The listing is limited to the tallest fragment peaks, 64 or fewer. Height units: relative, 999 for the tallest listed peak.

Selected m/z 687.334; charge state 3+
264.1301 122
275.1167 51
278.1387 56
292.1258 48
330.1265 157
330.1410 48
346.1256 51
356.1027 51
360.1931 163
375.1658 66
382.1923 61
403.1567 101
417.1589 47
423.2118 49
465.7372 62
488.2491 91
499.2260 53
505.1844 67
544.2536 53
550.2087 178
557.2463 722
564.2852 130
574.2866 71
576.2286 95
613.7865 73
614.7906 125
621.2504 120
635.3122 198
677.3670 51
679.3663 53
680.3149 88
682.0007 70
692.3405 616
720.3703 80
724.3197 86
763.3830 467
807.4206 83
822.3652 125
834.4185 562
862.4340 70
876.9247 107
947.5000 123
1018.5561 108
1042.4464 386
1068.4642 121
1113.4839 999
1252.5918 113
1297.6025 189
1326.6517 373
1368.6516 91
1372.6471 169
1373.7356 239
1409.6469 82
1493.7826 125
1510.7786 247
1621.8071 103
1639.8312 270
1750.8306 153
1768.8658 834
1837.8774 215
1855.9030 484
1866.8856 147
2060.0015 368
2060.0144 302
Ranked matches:
  [+57.0215]-FSEEAIGHNALAAGFQGQR: 70%
Neutral mass: 2058.980 Da
Marked peaks:
264.1301 a2
292.1258 b2
330.1265 int. EEA
360.1931 y3
382.1923 y7²⁺
403.1567 b3-H2O
417.1589 int. SEEA
465.7372 y9-NH3²⁺
488.2491 y4
550.2087 b4
557.2463 b10²⁺
613.7865 b11²⁺
621.2504 b5
635.3122 y5
692.3405 y6
720.3703 y14²⁺
763.3830 y7
834.4185 y8
947.5000 y9
1042.4464 b9
1113.4839 b10
1252.5918 y12-NH3
1297.6025 b12
1326.6517 y13
1368.6516 b13
1510.7786 y15
1621.8071 y16-H2O
1639.8312 y16
1750.8306 y17-H2O
1768.8658 y17
1837.8774 y18-H2O
1855.9030 y18

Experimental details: The digestion used trypsin.